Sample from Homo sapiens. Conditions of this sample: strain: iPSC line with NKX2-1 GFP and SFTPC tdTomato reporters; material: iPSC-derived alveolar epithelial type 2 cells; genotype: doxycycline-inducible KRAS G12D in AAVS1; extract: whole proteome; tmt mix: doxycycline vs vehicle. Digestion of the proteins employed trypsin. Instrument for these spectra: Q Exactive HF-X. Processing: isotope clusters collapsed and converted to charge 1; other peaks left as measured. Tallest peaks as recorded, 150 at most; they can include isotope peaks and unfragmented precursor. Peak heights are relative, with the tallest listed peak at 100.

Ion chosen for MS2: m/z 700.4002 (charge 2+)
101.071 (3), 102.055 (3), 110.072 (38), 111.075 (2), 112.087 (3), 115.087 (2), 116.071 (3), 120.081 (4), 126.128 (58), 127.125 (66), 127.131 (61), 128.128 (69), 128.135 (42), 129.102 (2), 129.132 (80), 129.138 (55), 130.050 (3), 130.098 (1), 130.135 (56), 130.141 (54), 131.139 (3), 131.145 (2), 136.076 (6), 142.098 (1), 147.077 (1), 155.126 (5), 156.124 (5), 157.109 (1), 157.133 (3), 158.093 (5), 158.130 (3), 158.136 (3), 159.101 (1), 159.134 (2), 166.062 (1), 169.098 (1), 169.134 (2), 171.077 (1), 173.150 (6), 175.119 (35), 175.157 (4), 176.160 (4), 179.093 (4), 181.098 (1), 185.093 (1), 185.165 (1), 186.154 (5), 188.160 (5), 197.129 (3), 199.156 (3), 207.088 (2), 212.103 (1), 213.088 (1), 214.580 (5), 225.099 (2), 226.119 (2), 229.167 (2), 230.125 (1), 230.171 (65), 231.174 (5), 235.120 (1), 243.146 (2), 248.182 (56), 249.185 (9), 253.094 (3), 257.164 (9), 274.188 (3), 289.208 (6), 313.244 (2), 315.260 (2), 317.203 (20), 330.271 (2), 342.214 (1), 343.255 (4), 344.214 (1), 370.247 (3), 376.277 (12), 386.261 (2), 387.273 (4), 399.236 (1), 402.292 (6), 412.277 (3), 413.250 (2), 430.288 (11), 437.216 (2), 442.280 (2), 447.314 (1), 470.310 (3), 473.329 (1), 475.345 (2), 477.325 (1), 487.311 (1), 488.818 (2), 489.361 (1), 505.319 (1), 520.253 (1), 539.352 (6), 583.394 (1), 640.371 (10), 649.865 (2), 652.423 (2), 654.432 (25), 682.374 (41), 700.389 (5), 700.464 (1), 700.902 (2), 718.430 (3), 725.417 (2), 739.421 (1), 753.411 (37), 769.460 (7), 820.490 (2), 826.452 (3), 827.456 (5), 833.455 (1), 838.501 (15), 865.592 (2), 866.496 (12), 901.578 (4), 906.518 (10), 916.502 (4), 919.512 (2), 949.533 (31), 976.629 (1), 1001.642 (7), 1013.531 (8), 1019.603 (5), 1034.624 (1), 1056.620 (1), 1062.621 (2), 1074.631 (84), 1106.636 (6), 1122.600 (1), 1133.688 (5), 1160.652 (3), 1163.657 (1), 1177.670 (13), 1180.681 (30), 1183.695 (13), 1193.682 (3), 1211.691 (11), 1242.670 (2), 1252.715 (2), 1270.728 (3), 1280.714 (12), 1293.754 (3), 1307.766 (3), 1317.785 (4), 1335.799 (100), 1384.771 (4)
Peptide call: [TMT6plex]-SLHDAIM[Oxidation]IVR (confidence 0.99)
Mods: a TMT 6/10/11-plex tag on the N-terminus and oxidation on M7
Molecular formula: C58[13C]4H107N16[15N]O17S
Monoisotopic mass: 1398.7856 Da
Error: +0.2 ppm
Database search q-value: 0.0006
Protein match: T-complex protein 1 subunit eta (CCT7, Q99832)
Residues the ladder does not order: none
Fragment annotation:
- immonium H, 110.072
- immonium H M+1, 111.075
- immonium R-NH3, 112.087
- reporter, 126.128
- reporter, 127.125
- reporter, 127.131
- reporter, 128.128
- reporter, 128.135
- reporter, 129.132
- reporter, 129.138
- reporter, 130.135
- reporter, 130.141
- reporter, 131.139
- reporter, 131.145
- y1-H2O, 157.109
- y1-NH3, 158.093
- y1, 175.119
- whole tag, 230.171
- whole tag M+1, 231.174
- y2-NH3, 257.164
- y2, 274.188
- a1, 289.208
- b1, 317.203
- y3-NH3, 370.247
- y3, 387.273
- a2, 402.292
- b2-H2O, 412.277
- b2, 430.288
- LHDA internal, 437.216
- y4-CH4SO, 470.310
- a3, 539.352
- y5-CH4SO, 583.394
- y6-CH4SO, 654.432
- b4, 682.374
- y6, 718.430
- a5, 725.417
- b5, 753.411
- y7-CH4SO, 769.460
- y7, 833.455
- a6, 838.501
- b6, 866.496
- y8-CH4SO, 906.518
- b7-CH4SO, 949.533
- b7, 1013.531
- y9-CH4SO, 1019.603
- b8-CH4SO, 1062.621